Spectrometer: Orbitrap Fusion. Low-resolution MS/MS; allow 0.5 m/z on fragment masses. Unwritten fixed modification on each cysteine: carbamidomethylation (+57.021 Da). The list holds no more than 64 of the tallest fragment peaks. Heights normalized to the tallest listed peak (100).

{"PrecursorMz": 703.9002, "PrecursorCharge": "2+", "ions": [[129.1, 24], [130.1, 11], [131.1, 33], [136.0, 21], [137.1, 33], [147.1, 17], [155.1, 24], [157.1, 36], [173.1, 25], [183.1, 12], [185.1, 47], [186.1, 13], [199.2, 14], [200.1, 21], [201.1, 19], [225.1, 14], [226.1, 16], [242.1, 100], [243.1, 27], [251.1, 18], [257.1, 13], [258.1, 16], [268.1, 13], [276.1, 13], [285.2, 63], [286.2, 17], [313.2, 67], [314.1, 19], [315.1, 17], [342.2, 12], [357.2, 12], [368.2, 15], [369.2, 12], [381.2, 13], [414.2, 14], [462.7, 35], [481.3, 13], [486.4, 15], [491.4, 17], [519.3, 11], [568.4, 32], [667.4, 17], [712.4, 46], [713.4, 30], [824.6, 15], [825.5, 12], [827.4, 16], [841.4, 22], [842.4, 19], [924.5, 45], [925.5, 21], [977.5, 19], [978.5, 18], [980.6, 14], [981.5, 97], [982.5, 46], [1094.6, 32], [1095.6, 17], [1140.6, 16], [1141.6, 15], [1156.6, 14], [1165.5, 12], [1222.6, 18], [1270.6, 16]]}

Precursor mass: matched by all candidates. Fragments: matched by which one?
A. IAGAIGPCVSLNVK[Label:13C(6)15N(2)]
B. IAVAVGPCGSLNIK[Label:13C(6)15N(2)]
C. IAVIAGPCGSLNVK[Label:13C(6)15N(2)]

A
How many b and y ions does each candidate match? 17 for A, 5 for B and 6 for C.

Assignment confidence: 99%
What each peak is:
- y1-H2O, 137.1
- y1, 155.1
- a2, 157.1
- b2, 185.1
- b3, 242.1
- a4, 285.2
- b4, 313.2
- y3, 368.2
- y7²⁺, 414.2
- y8²⁺, 462.7
- y4, 481.3
- y9²⁺, 491.4
- y5, 568.4
- y6, 667.4
- y7, 827.4
- y8, 924.5
- y8 13C, 925.5
- y9, 981.5
- y9 13C, 982.5
- y10, 1094.6
- y10 13C, 1095.6
- y12, 1222.6